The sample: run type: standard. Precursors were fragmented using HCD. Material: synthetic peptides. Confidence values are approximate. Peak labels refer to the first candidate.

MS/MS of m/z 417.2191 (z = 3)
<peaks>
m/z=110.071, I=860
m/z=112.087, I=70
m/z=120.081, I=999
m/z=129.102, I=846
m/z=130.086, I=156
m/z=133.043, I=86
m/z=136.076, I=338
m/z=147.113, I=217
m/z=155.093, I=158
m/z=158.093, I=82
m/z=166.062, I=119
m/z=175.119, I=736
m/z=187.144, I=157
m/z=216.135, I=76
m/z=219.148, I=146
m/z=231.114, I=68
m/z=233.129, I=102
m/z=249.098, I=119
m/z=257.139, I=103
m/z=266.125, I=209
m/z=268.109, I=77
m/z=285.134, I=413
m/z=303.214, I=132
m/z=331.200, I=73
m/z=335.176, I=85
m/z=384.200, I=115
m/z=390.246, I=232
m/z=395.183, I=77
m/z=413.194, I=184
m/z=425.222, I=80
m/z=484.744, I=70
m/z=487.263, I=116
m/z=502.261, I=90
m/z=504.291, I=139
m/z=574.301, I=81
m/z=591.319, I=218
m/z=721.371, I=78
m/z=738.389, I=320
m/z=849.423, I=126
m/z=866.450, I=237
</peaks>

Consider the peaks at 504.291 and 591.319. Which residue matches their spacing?
The residue mass of serine (S) is 87.032, which matches the gap of 87.028.

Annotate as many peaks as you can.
[(120.081, "imm. F"), (110.071, "imm. H"), (175.119, "y1+"), (285.134, "int. FH"), (738.389, "y6+"), (866.450, "y7+"), (390.246, "y3+"), (591.319, "y5+"), (266.125, "int. HQ"), (413.194, "int. FHQ"), (219.148, "a2+"), (504.291, "y4+"), (303.214, "y2+"), (849.423, "y7-NH3+"), (487.263, "y4-NH3+"), (384.200, "b3+"), (257.139, "int. FH-CO"), (502.261, "y8++"), (335.176, "y8+++"), (158.093, "y1-NH3+"), (574.301, "y5-NH3+"), (721.371, "y6-NH3+"), (216.135, "int. SK"), (112.087, "imm. R-NH3")]

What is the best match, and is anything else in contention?
#1 VFHQFSNSKR (very high)